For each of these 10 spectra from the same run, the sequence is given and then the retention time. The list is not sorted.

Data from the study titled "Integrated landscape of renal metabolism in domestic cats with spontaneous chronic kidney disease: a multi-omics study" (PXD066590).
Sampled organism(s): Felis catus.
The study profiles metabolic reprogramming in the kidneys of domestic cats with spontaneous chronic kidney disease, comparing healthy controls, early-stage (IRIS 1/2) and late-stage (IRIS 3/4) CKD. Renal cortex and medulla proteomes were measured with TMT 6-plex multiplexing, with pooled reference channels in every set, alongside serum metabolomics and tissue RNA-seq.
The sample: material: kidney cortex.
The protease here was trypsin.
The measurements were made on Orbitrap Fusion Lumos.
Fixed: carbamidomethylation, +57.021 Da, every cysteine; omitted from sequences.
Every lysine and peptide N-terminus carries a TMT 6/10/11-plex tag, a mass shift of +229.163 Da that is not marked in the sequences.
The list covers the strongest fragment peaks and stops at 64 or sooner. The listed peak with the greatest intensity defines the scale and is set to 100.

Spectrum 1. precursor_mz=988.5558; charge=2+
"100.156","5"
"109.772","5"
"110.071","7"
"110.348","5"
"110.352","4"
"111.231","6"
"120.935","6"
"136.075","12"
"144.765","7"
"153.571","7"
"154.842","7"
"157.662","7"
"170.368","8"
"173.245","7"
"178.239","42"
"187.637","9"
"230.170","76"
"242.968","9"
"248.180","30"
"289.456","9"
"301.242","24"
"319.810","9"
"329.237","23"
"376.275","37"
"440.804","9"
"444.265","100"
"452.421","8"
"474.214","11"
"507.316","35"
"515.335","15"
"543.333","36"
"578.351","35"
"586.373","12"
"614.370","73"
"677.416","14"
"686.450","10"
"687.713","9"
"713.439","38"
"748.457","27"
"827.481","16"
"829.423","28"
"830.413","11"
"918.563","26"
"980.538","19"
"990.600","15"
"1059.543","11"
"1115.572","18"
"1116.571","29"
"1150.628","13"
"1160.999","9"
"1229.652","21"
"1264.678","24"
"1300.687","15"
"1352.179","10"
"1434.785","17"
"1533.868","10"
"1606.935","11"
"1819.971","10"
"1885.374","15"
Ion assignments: 376.275 y1, 507.316 y2, 578.351 y3, 677.416 y4, 748.457 y5, 918.563 y7, 329.237 b1, 444.265 b2, 543.333 b3, 614.370 b4, 713.439 b5, 827.481 b6, 1115.572 b9, 301.242 a1, 515.335 a3, 586.373 a4, 230.170 cleaved tag
Best candidate: VDVAVNCAGIAVAMK (very high)
Elution time: 130.6 minutes

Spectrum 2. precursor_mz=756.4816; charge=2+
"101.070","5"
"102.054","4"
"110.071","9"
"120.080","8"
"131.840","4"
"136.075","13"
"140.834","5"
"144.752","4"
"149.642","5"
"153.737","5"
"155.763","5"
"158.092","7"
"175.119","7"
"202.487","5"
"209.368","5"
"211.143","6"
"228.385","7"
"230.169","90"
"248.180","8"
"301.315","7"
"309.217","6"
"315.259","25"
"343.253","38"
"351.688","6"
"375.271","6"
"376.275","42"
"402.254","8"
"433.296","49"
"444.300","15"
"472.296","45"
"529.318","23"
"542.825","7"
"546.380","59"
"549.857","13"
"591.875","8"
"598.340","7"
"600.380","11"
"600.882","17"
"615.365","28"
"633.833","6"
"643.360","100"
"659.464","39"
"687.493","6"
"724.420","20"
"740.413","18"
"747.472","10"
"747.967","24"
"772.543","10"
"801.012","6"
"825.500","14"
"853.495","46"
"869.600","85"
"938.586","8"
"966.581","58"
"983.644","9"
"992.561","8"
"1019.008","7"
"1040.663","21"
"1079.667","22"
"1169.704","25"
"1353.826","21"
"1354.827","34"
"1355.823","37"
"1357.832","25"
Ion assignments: 376.275 y1, 433.296 y2, 546.380 y3, 659.464 y4, 772.543 y5, 869.600 y6, 983.644 y7, 1040.663 y8, 1169.704 y9, 343.253 b1, 472.296 b2, 529.318 b3, 643.360 b4, 740.413 b5, 853.495 b6, 966.581 b7, 1079.667 b8, 315.259 a1, 444.300 a2, 615.365 a4, 825.500 a6, 938.586 a7, 747.472 parent-H2O++, 747.967 parent-NH3++, 211.143 internal-PI, 102.054 imm(E), 230.169 cleaved tag
Best candidate: LEGNPIILGK (very high)
Elution time: 119.1 minutes

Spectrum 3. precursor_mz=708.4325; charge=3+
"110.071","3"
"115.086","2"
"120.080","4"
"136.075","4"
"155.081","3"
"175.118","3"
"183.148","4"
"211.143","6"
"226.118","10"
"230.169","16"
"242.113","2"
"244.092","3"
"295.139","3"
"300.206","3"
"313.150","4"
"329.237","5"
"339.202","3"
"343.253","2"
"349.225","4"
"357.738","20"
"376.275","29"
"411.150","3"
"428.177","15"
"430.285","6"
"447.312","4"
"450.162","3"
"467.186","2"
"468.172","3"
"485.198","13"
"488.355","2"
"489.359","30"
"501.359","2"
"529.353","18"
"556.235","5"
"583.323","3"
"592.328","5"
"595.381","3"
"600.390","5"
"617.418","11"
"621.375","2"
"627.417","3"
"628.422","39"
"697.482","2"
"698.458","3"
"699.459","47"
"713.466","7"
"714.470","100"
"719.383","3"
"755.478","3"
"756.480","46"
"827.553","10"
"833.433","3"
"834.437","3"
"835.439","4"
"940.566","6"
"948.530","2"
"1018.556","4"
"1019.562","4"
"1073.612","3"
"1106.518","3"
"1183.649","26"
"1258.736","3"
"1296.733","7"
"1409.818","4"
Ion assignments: 376.275 y1, 489.359 y2, 617.418 y3, 714.470 y4, 357.738 y4++, 827.553 y5, 329.237 b1, 430.285 b2, 529.353 b3, 628.422 b4, 699.459 b5, 756.480 b6, 940.566 b8, 1183.649 b10, 1296.733 b11, 1409.818 b12, 600.390 y3-NH3, 349.225 y4-NH3++, 501.359 a3, 155.081 internal-GP, 183.148 internal-IP-CO, 211.143 internal-IP, 226.118 internal-PQ, 242.113 internal-GPS, 244.092 internal-QD, 295.139 internal-PSQ-H2O, 313.150 internal-PSQ, 339.202 internal-IPQ, 428.177 internal-PSQD, 230.169 cleaved tag
Best candidate: VTVVAGPSQDIIPQLK (very high)
Elution time: 137.0 minutes

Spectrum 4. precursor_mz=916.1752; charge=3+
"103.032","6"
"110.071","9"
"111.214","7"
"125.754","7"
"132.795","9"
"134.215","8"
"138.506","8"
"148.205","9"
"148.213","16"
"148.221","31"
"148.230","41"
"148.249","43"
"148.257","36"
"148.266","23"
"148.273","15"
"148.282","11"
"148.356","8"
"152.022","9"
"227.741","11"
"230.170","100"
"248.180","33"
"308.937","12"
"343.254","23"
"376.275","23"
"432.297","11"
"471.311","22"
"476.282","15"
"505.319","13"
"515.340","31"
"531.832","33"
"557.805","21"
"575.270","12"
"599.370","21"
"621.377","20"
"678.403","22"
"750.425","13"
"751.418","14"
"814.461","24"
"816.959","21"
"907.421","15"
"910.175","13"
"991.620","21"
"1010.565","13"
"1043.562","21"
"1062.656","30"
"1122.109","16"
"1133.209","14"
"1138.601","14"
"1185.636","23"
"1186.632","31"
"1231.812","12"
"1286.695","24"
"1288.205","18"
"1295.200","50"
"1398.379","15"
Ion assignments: 376.275 y1, 505.319 y2, 991.620 y4, 1062.656 y5, 531.832 y5++, 816.959 y10++, 1010.565 y14++, 1138.601 y16++, 343.254 b1, 471.311 b2, 599.370 b3, 814.461 b5, 1043.562 b7, 1185.636 b9, 910.175 parent-H2O+++, 230.170 cleaved tag, 1186.632 b9 M+1
Best candidate: LQQQSTQAAQELEAEKEK (very high)
Elution time: 87.6 minutes

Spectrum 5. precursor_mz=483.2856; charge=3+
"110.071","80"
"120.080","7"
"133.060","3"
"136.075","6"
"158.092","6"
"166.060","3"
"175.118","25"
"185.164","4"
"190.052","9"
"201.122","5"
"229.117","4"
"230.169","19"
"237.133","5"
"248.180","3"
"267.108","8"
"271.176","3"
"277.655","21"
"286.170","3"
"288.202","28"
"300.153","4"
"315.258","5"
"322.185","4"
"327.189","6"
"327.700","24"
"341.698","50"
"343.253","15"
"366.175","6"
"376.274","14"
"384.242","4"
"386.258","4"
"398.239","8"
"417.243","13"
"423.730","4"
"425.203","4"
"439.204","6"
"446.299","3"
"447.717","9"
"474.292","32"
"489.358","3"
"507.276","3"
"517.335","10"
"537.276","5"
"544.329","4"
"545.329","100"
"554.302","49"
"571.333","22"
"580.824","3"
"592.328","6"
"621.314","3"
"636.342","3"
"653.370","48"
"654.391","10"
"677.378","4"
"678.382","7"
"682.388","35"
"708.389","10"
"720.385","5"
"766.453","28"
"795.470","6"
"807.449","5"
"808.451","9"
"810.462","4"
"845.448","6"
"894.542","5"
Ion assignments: 175.118 y1, 288.202 y2, 417.243 y3, 554.302 y4, 277.655 y4++, 653.370 y5, 327.189 y5++, 766.453 y6, 343.253 b1, 474.292 b2, 545.329 b3, 682.388 b4, 341.698 b4++, 795.470 b5, 398.239 b5++, 894.542 b6, 580.824 b8++, 158.092 y1-NH3, 271.176 y2-NH3, 537.276 y4-NH3, 636.342 y5-NH3, 315.258 a1, 446.299 a2, 517.335 a3, 654.391 a4, 237.133 internal-VH, 267.108 internal-HE, 322.185 internal-AHL, 366.175 internal-VHE, 110.071 imm(H), 230.169 cleaved tag
Best candidate: IMAHLVHELR (very high)
Elution time: 56.3 minutes

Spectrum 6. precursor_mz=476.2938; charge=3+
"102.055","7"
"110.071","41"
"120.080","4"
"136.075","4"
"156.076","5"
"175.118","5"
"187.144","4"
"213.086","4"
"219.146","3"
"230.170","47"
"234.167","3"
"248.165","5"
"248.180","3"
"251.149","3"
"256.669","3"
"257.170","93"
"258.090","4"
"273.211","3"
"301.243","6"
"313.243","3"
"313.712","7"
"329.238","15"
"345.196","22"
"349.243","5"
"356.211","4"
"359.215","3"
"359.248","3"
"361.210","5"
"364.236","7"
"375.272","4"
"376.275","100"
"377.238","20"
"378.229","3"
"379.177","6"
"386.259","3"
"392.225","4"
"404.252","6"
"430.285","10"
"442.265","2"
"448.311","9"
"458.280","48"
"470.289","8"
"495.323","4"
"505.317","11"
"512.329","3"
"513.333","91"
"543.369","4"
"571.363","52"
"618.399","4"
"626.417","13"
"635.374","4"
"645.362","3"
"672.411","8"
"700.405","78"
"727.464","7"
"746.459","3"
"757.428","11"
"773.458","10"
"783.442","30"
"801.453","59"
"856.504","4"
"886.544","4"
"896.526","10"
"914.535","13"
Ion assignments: 376.275 y1, 513.333 y2, 257.170 y2++, 626.417 y3, 313.712 y3++, 727.464 y4, 364.236 y4++, 856.504 y5, 345.196 b1, 458.280 b2, 571.363 b3, 700.405 b4, 801.453 b5, 914.535 b6, 359.248 y1-NH3, 495.323 y2-H2O, 783.442 b5-H2O, 896.526 b6-H2O, 430.285 a2, 543.369 a3, 672.411 a4, 773.458 a5, 886.544 a6, 470.289 parent-H2O+++, 251.149 internal-LH, 102.055 imm(E), 110.071 imm(H), 230.170 cleaved tag
Best candidate: DILETLHK (very high)
Elution time: 89.4 minutes

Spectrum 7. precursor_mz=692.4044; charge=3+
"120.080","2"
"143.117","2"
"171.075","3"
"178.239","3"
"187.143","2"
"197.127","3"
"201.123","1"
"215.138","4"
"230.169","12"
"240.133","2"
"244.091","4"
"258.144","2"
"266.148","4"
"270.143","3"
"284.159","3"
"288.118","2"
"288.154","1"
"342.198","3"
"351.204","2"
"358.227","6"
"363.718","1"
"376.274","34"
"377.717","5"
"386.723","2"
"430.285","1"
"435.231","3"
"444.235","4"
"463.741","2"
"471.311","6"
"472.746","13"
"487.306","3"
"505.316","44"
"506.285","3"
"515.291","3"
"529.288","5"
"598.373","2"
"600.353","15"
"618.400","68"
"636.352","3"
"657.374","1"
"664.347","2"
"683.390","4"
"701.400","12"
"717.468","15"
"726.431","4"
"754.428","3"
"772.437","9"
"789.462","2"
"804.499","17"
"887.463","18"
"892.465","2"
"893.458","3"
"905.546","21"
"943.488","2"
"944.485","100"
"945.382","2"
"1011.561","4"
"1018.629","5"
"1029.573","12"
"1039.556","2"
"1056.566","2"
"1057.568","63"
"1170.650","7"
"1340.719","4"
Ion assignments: 376.274 y1, 505.316 y2, 618.400 y3, 717.468 y4, 804.499 y5, 905.546 y6, 1018.629 y7, 358.227 b1, 471.311 b2, 600.353 b3, 701.400 b4, 772.437 b5, 887.463 b6, 944.485 b7, 1057.568 b8, 1170.650 b9, 487.306 y2-H2O, 683.390 b4-H2O, 754.428 b5-H2O, 1039.556 b8-H2O, 1340.719 b11-H2O, 1029.573 a8, 187.143 internal-IT-CO, 197.127 internal-IT-H2O, 215.138 internal-IT, 244.091 internal-ADG, 270.143 internal-TSV-H2O, 288.118 internal-TAD, 288.154 internal-TSV, 342.198 internal-VLE, 230.169 cleaved tag
Best candidate: QLETADGIITSVLEK (very high)
Elution time: 149.9 minutes

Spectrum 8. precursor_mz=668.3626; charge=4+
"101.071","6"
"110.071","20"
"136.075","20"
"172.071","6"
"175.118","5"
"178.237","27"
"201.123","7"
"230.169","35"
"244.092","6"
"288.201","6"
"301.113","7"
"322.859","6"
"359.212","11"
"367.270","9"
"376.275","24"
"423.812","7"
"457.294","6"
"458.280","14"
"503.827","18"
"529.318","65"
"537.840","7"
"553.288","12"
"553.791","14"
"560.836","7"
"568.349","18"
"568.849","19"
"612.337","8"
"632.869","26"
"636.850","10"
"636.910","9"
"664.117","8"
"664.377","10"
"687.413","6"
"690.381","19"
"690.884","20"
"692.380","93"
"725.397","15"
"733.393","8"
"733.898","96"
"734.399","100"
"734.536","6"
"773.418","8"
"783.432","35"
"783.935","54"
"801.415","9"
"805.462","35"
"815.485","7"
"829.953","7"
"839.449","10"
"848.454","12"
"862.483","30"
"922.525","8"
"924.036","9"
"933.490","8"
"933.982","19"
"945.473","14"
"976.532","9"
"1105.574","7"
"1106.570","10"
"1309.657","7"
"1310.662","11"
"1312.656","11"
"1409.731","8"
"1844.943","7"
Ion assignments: 376.275 y1, 367.270 y2++, 423.812 y3++, 503.827 y4++, 568.349 y5++, 632.869 y6++, 690.381 y7++, 733.898 y8++, 783.432 y9++, 933.490 y12++, 359.212 b1, 458.280 b2, 529.318 b3, 692.380 b4, 805.462 b5, 862.483 b6, 976.532 b7, 1105.574 b8, 172.071 internal-GN, 244.092 internal-NE, 301.113 internal-GNE, 136.075 imm(Y), 230.169 cleaved tag, 568.849 y5++ M+1, 690.884 y7++ M+1, 734.399 y8++ M+1, 783.935 y9++ M+1
Best candidate: EVAYLGNEVSDEECLKK (very high)
Elution time: 104.2 minutes

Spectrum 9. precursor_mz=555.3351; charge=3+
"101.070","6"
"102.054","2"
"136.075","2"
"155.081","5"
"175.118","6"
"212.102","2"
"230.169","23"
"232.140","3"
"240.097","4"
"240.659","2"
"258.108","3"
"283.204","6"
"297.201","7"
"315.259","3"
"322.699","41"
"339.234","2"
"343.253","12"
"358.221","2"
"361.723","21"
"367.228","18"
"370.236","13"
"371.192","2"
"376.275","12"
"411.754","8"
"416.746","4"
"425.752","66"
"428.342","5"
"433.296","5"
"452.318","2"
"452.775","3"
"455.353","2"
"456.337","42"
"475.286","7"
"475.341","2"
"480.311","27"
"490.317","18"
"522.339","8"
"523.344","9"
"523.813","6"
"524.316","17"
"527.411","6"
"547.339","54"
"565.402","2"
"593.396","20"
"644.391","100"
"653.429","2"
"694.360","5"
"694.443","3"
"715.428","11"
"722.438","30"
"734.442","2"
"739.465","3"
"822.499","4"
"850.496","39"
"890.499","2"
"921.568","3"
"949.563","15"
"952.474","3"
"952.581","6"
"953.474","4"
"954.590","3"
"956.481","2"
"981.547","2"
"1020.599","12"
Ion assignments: 376.275 y1, 433.296 y2, 490.317 y3, 547.339 y4, 644.391 y5, 322.699 y5++, 715.428 y6, 358.221 y6++, 367.228 b1, 480.311 b2, 240.659 b2++, 593.396 b3, 297.201 b3++, 722.438 b4, 361.723 b4++, 850.496 b5, 425.752 b5++, 949.563 b6, 475.286 b6++, 1020.599 b7, 416.746 b5-H2O++, 339.234 a1, 452.318 a2, 565.402 a3, 694.443 a4, 822.499 a5, 921.568 a6, 155.081 internal-PG, 212.102 internal-PGG, 240.097 internal-EQ-H2O, 258.108 internal-EQ, 371.192 internal-LEQ, 101.070 imm(Q), 102.054 imm(E), 230.169 cleaved tag
Best candidate: HLLEQVAPGGGK (very high)
Elution time: 45.9 minutes

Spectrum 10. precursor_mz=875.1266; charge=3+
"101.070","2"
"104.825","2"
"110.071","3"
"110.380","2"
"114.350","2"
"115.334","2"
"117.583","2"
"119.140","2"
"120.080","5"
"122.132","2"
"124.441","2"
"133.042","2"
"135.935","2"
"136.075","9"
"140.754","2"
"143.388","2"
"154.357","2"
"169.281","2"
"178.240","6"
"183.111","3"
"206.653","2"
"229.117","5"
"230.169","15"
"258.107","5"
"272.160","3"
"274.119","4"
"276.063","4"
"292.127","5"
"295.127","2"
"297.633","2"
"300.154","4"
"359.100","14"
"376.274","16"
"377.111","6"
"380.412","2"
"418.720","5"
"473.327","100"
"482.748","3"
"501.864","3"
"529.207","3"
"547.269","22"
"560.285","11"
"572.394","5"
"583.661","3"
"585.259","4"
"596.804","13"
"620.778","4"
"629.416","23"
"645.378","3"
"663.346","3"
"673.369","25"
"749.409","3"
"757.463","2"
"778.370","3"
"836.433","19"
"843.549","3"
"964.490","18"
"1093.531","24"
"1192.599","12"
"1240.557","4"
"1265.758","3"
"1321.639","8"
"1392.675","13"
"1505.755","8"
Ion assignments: 376.274 y1, 473.327 y2, 572.394 y3, 629.416 y4, 843.549 y6, 560.285 b3, 673.369 b4, 836.433 b5, 964.490 b6, 1093.531 b7, 1192.599 b8, 1321.639 b9, 1392.675 b10, 1505.755 b11, 645.378 a4, 229.117 internal-EV, 258.107 internal-QE, 272.160 internal-TLG, 274.119 internal-IC, 276.063 internal-CD, 292.127 internal-YQ, 300.154 internal-VEA, 359.100 internal-CDT-H2O, 377.111 internal-CDT, 101.070 imm(Q), 133.042 imm(C(cam)), 136.075 imm(Y), 230.169 cleaved tag
Best candidate: NSEIYQEVEAICDTLGVPK (very high)
Elution time: 154.6 minutes